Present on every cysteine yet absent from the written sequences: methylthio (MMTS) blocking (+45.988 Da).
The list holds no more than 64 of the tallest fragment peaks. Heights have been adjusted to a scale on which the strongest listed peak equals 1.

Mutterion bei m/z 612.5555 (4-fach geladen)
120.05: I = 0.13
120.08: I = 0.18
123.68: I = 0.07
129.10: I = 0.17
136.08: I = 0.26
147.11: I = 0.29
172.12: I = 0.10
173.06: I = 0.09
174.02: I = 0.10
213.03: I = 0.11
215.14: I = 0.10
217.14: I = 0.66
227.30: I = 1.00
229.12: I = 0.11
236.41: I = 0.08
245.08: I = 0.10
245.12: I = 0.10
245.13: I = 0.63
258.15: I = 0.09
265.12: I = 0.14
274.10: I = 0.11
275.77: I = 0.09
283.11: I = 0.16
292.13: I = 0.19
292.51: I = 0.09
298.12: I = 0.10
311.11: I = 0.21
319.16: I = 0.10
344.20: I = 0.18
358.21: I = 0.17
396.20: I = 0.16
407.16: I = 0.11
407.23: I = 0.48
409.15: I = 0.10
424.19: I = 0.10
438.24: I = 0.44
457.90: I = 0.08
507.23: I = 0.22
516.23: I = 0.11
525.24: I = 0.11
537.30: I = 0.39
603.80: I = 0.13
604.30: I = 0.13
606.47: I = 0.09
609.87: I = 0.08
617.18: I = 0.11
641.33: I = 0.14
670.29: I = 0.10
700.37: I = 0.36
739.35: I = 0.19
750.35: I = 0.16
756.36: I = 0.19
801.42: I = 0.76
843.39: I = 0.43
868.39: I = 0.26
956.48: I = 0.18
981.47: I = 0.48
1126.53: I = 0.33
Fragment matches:
120.08 imm(F)
129.10 y1-18
136.08 imm(Y)
147.11 y1
217.14 a2
245.13 b2
274.10 internal-TGD
344.20 b3
407.16 internal-YQD
407.23 y3
641.33 y5
750.35 b6
756.36 y6
843.39 y7
956.48 y8
Leading candidate: MLVYQDLLTGDELLSDSFPYK (fairly high, 90%)
Formula: C112H171N23O36S
Precursor mass error: -2.0 ppm
Share of listed intensity explained: 34%
Bond coverage: 9 of 20

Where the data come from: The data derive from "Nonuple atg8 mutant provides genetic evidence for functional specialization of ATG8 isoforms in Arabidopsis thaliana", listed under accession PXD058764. Sample species: Arabidopsis thaliana. Sample conditions: strain: Col-0; material: seedlings, 7-day-old; extract: streptavidin pull-down of biotinylated proteins, on-bead trypsin digest. Peptides were generated by digestion with trypsin. Acquisition: HCD on Orbitrap Exploris 480.